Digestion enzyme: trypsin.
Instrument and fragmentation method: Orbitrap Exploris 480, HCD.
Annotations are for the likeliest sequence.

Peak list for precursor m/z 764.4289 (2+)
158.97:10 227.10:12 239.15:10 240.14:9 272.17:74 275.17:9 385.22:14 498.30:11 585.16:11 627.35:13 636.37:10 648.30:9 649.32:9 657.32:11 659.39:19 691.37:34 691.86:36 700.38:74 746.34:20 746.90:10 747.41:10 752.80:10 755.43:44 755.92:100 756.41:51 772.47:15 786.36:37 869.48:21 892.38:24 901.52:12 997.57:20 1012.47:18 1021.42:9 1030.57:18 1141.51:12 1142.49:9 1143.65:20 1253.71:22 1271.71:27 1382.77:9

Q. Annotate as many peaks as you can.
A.
275.17  y2
659.39  y5
772.47  y6
901.52  y7
1030.57  y8
1143.65  y9
1271.71  y10
700.38  y11^2+
385.22  b3
498.30  b4
627.35  b5
756.41  b6
869.48  b7
997.57  b8
1253.71  b10
691.37  b11^2+
691.86  y11-NH3^2+
239.15  b2-H2O
240.14  b2-NH3
755.43  parent-H2O^2+
755.92  parent-NH3^2+

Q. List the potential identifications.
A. KQQLEELKQQQK, probability 99%